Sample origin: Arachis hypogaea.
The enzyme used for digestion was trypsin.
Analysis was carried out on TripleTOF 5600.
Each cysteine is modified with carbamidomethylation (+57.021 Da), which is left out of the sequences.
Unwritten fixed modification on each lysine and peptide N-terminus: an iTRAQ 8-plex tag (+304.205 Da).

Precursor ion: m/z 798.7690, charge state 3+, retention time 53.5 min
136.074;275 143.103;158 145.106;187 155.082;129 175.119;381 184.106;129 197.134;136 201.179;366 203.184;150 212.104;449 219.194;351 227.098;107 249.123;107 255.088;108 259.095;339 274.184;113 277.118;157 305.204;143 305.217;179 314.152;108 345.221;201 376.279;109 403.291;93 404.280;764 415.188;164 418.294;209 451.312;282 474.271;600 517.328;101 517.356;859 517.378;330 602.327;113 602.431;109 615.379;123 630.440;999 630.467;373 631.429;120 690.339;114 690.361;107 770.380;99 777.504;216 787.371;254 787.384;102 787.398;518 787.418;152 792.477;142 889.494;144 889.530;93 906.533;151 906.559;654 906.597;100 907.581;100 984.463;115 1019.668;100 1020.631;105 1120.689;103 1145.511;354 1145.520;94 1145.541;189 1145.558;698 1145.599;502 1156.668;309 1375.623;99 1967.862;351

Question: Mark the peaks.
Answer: y(1) 175.119; int. PN-CO 184.106; int. PN 212.104; int. FE-CO 249.123; y(2) 274.184; int. FE 277.118; y(3) 345.221; b(1) 404.280; y(4) 474.271; b(2) 517.356; b(3) 630.440; y(6) 690.339; y(7)-NH3 770.380; b(4) 777.504; y(7) 787.398; b(5) 906.559; b(7) 1120.689; y(10) 1145.558; y(12) 1375.623

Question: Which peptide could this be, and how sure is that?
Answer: VLIFEITEPNFPTDEAVR (prob. 0.99)

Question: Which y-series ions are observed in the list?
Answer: y1, y2, y3, y4, y6, y7, y10 and y12.

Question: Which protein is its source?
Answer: G-patch domain-containing protein (Ahy_B04g070542, A0A444ZHL7), residues 327 to 344 (shared; other genes: 1).

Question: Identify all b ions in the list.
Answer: b1, b2, b3, b4, b5 and b7.

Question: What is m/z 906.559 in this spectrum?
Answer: m/z 906.559 corresponds to b(5), i.e. the first 5 residues (VLIFE), charge 1+.